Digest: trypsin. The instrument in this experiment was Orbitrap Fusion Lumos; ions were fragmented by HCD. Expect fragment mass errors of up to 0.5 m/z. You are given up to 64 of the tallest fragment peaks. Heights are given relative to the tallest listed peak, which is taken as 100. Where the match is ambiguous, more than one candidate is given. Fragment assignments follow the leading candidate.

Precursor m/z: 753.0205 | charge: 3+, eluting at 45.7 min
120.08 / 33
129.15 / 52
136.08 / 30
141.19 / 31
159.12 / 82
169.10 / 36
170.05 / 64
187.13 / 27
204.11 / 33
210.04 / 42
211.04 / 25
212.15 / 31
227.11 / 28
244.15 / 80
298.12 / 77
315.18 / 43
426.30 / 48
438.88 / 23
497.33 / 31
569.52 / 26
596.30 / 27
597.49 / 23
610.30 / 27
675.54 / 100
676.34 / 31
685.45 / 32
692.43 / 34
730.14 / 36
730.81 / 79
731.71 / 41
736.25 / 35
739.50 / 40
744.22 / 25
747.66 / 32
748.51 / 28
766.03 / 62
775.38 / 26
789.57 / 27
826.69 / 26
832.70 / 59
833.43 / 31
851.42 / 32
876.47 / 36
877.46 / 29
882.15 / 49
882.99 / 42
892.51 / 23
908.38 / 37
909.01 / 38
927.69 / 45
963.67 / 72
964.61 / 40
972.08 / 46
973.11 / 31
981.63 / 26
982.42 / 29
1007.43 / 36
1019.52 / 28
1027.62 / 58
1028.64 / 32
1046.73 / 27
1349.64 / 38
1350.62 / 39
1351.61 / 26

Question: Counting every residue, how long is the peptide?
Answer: Residue count: 19.

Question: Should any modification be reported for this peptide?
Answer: No modification to report.

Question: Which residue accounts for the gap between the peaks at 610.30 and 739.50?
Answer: The residue mass of glutamate (E) is 129.04, which matches the gap of 129.20.

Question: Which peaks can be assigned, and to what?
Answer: 426.30 [y(3)]; 610.30 [y(5)]; 739.50 [y(6)]; 876.47 [y(7)]; 438.88 [y(7) 2+]; 1007.43 [y(8)]; 692.43 [y(12) 2+]; 766.03 [y(13) 2+]; 908.38 [y(16) 2+]; 972.08 [y(17) 2+]; 315.18 [b(2)]; 596.30 [b(5)-H2O]; 120.08 [imm. F]; 159.12 [imm. W]

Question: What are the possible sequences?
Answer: WQQGNIFSCSVMHEALHNR
Conf.: very high, 99%
Close rivals: none

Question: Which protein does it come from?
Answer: Immunoglobulin heavy constant gamma 3 (IGHG3, P01860), residues 347 to 365.